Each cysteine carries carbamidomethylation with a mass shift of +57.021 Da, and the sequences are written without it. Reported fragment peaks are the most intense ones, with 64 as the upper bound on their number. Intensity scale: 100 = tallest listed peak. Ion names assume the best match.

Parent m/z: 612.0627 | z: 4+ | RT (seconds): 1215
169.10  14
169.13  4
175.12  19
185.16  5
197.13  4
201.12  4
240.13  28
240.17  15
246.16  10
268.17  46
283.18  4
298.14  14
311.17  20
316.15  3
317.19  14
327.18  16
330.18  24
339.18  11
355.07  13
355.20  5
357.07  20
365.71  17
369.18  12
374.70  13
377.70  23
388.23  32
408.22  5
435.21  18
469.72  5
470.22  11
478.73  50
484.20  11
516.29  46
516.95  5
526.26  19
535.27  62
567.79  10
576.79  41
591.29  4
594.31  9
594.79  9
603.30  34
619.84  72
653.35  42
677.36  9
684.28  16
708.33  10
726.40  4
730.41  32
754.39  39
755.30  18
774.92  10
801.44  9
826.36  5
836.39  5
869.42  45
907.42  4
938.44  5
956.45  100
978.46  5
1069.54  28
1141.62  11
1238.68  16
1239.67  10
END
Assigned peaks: 730.41 is y7, 365.71 is y7 2+, 801.44 is y8 +A, 1141.62 is y12, 1238.68 is y13 +P, 619.84 is y13 2+, 726.40 is y16 2+ +AAA, 774.92 is y17 2+ +P, 516.95 is y17 3+, 240.13 is b3 +AAP, 311.17 is b4 +A, 826.36 is b9, 283.18 is a4
Rank 1: AAPAEADEAAPAAAPPTAAAPAASEKK
Reliability: 0.90
PTMs: none
Elemental formula: C105H169N29O38
Calculated mass: 2444.2183 Da
Precursor mass error: +1.4 ppm
Explained intensity: 19%
Cleavages seen: 9 of 26
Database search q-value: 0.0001
Source protein: Uncharacterized protein (CCNA_00765, A0A0H3C5I4)
Residues: 70-96
Precursor neutral mass: 2444.222 Da
Residues whose order the peaks leave open: A1-P3, E5-A9, P16-A19, P21-K27

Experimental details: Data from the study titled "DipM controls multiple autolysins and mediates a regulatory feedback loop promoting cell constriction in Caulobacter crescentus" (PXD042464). Sample origin: Caulobacter vibrioides. Recorded for this sample: strain: NA1000 derivative; material: cells; extract: anti-FLAG co-immunoprecipitation after formaldehyde crosslinking. Proteins were subjected to digestion with trypsin. Acquisition details: instrument Q Exactive Plus, fragmentation HCD.